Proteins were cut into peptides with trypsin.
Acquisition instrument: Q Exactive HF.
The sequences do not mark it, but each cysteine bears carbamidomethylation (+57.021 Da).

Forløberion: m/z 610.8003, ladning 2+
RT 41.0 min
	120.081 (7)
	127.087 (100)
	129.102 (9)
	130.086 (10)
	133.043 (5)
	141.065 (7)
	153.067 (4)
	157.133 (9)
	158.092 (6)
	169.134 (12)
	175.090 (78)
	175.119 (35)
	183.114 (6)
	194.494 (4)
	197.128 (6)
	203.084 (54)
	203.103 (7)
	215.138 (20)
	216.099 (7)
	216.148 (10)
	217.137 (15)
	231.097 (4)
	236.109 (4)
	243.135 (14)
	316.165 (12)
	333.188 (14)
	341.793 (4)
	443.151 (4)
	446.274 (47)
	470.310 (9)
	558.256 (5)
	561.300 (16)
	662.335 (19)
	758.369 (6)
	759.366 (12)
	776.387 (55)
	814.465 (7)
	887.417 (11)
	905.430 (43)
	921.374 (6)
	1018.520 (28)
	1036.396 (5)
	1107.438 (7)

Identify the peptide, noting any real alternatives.
AMLENTDLSAR - 0.99

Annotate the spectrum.
- y1+ +R, 175.119
- y3+ +SA, 333.188
- y4+ +L, 446.274
- y5+ +D, 561.300
- y6+ +T, 662.335
- y7+ +N, 776.387
- y8+ +E, 905.430
- y9+ +L, 1018.520
- b2+ +AM, 203.084
- b3+ +L, 316.165
- y1-NH3+, 158.092
- y7-H2O+, 758.369
- y7-NH3+, 759.366
- y8-H2O+, 887.417
- a2+, 175.090
- internal-LE-CO, 215.138
- internal-NT, 216.099
- internal-LE, 243.135